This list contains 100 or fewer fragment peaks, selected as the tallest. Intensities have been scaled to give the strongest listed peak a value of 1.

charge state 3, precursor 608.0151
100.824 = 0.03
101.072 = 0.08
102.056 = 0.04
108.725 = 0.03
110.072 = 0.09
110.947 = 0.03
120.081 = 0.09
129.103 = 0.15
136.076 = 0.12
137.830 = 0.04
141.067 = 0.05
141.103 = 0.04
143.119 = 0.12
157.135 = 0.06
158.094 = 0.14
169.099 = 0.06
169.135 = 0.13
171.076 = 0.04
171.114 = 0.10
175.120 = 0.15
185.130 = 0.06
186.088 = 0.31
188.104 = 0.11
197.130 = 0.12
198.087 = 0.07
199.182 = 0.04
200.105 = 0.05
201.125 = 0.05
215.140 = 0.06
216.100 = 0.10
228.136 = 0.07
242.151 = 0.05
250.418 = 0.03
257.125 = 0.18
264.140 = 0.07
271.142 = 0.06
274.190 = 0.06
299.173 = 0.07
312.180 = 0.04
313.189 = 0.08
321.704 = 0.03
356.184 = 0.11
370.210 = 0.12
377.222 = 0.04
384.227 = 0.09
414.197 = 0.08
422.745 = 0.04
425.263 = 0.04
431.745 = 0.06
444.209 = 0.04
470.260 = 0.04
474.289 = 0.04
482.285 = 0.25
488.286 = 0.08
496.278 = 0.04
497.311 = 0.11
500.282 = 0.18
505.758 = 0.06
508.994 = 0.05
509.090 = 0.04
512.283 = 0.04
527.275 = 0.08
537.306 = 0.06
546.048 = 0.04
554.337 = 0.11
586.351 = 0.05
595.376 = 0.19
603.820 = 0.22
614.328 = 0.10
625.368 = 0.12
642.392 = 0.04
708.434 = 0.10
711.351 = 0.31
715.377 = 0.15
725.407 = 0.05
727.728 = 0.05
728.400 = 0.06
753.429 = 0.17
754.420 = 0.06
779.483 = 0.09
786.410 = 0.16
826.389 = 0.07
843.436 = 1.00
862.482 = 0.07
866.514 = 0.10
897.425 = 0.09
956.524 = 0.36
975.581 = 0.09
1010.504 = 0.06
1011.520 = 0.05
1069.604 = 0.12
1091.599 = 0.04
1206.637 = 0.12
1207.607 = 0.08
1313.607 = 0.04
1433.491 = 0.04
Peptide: NAAILAAQIIGATNPEVR, probability 99%
Molecular formula: C79H136N24O25
Calculated mass: 1821.0108 Da
Explained intensity: 42%
Cleavages seen: 14 of 17
Precursor neutral mass: 1821.023 Da
Residues the ladder does not order: N1-A2, L5-A6, P15-E16
What each peak is: 101.072 -> immonium Q | 102.056 -> immonium E | 158.094 -> a2 | 175.120 -> y1 | 186.088 -> b2 | 242.151 -> int IGA | 257.125 -> b3 | 271.142 -> int AAQ | 274.190 -> y2 | 313.189 -> int AQI | 370.210 -> b4 | 384.227 -> int LAAQ | 500.282 -> y4 | 537.306 -> b6-17 | 554.337 -> b6 | 614.328 -> y5 | 625.368 -> b7 | 715.377 -> y6 | 753.429 -> b8 | 786.410 -> y7 | 843.436 -> y8 | 866.514 -> b9 | 956.524 -> y9 | 1069.604 -> y10

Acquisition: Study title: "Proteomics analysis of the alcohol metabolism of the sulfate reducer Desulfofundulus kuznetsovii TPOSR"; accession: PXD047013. Sample: Desulfofundulus sp. TPOSR. The proteins underwent trypsin digestion. Acquisition details: instrument Orbitrap Exploris 480, fragmentation HCD.